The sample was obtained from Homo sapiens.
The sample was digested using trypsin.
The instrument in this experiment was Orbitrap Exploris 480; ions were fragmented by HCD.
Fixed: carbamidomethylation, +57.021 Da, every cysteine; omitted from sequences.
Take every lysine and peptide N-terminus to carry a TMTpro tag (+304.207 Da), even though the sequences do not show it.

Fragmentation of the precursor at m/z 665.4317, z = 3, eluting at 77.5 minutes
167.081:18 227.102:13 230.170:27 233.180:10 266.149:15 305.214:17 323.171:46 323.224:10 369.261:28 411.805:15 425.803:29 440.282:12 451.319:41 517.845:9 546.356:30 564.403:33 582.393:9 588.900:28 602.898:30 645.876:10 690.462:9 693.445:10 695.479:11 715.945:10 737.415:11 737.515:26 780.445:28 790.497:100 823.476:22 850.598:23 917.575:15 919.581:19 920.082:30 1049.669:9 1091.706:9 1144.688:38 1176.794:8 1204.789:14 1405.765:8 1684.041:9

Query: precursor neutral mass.
1993.273 Da; that is (m/z − 1.00728) times 3.

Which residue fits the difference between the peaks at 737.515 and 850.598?
Gap 113.083: leucine or isoleucine (L/I), residue mass 113.084.

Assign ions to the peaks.
internal PE 227.102, intact tag 305.214, b1++ 369.261, b2++ 425.803, y1 451.319, b4++ 517.845, b5++ 546.356, y2 564.403, b6++ 602.898, y3 693.445, b8++ 715.945, b1 737.515, y4 790.497, b2 850.598, b5 1091.706, y8 1144.688, a6 1176.794, b6 1204.789

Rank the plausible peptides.
- KIPSGLPELK 99%

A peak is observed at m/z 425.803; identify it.
The identity of the m/z 425.803 peak is b2++: the first 2 residues (KI), charge 2+.

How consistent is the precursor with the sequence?
That is an error of -1.2 ppm, since the calculated m/z is 665.4325.